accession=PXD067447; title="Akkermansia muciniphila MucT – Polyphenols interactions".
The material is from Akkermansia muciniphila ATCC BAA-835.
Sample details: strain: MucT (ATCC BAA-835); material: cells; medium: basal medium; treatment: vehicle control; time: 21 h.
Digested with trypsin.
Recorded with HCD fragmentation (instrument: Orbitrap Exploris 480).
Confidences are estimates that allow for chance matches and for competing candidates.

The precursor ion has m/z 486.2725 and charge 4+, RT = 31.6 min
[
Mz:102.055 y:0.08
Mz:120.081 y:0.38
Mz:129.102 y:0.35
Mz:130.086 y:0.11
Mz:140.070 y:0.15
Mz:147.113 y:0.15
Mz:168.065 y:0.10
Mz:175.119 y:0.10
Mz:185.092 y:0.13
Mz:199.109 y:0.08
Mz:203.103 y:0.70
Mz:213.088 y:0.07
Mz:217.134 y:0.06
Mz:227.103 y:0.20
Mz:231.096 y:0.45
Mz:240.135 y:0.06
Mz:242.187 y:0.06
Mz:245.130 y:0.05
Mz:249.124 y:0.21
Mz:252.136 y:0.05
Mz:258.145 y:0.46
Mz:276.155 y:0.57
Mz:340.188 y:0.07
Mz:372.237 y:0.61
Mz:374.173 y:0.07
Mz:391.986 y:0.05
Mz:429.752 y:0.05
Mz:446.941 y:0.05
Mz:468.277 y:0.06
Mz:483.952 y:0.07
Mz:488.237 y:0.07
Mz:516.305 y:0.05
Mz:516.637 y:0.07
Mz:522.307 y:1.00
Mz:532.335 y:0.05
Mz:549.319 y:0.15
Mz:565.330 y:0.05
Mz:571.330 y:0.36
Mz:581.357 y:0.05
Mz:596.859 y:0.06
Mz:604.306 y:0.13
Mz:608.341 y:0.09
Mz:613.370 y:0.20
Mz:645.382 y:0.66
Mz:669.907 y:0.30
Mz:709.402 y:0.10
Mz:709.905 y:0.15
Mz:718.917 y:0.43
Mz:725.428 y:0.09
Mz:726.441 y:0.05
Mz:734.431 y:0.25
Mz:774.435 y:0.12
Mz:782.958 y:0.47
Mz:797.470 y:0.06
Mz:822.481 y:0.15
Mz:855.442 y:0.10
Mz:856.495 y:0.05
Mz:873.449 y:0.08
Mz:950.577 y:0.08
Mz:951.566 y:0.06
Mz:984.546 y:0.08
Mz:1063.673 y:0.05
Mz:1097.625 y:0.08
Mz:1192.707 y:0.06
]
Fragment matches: y1 at 147.11, y2 at 276.16, y4 at 488.24, y7 at 856.50, y8 at 984.55, y9 at 1097.63, y9^2+ at 549.32, y10^2+ at 613.37, y11^2+ at 669.91, y11^3+ at 446.94, y12^2+ at 734.43, y13^2+ at 782.96, y13^3+ at 522.31, y14^3+ at 571.33, b2 at 231.10, y1-H2O at 129.10, y1-NH3 at 130.09, y2-H2O at 258.15, y12-H2O^2+ at 725.43, y13-NH3^2+ at 774.44, b2-H2O at 213.09, b12-H2O^2+ at 718.92, a2 at 203.10, int PE-CO at 199.11, int FP-CO at 217.13, int PE at 227.10, int LK at 242.19, int FP at 245.13, int PEL at 340.19, int EFP at 374.17, imm E at 102.06, imm F at 120.08
Best hit: TEFPELKIQLRVPDEK (prob. 99%)
Mods: none; Formula: C88H144N22O27; Error: +1.9 ppm; Bond coverage: 11 of 15; Source protein: ROK family protein (Amuc_0590, B2UPF0); Location: 428-443; Neutral mass: 1941.061 Da